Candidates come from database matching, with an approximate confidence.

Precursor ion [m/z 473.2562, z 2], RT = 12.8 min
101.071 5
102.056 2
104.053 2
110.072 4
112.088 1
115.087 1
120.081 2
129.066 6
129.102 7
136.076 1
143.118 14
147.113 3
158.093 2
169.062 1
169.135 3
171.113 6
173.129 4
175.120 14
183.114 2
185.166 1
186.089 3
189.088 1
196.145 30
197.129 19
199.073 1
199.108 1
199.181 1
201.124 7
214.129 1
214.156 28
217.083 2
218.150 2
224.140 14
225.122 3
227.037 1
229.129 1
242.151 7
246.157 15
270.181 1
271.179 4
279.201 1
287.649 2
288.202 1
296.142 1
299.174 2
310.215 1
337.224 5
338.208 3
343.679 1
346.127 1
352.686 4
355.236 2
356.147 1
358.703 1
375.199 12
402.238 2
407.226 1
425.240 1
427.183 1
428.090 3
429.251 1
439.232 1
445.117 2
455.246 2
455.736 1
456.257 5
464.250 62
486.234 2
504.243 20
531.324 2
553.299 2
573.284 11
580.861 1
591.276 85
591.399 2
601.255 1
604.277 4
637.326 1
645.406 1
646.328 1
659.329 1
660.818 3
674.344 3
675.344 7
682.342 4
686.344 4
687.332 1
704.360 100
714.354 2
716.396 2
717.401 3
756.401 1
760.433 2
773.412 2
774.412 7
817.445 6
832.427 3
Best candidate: QILSEEAR 0.99
Mods: none | Calculated mass: 944.4927 Da | Error: +5.4 ppm | Backbone bonds with an ion: 7 of 7 | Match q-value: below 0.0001 | Organism: Methanococcus maripaludis | Precursor neutral mass: 944.498 Da
Matched peaks: 101.071 a1, 102.056 immonium E, 112.088 immonium R-NH3, 158.093 y1-NH3, 173.129 internal-LS-CO, 175.120 y1, 183.114 internal-LS-H2O, 189.088 internal-SE-CO, 199.073 internal-SE-H2O, 201.124 internal-LS, 214.156 a2, 217.083 internal-SE, 224.140 b2-H2O, 225.122 b2-NH3, 229.129 y2-NH3, 242.151 b2, 246.157 y2, 296.142 y5^2, 337.224 b3-H2O, 338.208 b3-NH3, 343.679 y6-H2O^2, 346.127 internal-SEE, 352.686 y6^2, 355.236 b3, 375.199 y3, 425.240 b4-NH3, 464.250 precursor-H2O^2, 486.234 y4-H2O, 504.243 y4, 553.299 b5-H2O, 591.276 y5, 682.342 b6-H2O, 686.344 y6-H2O, 687.332 y6-NH3, 704.360 y6, 817.445 y7

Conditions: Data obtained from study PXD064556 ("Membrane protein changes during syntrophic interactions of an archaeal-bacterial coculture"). The study covers Nitratidesulfovibrio vulgaris str. Hildenborough and Methanococcus maripaludis S2. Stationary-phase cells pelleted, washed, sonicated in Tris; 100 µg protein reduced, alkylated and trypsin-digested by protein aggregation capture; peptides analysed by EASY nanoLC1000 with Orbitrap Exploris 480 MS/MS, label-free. The sample: material: whole cells; medium: CCMA medium, anaerobic, 37 °C; time: stationary phase. The digesting enzyme was trypsin. These are HCD spectra acquired on Orbitrap Exploris 480.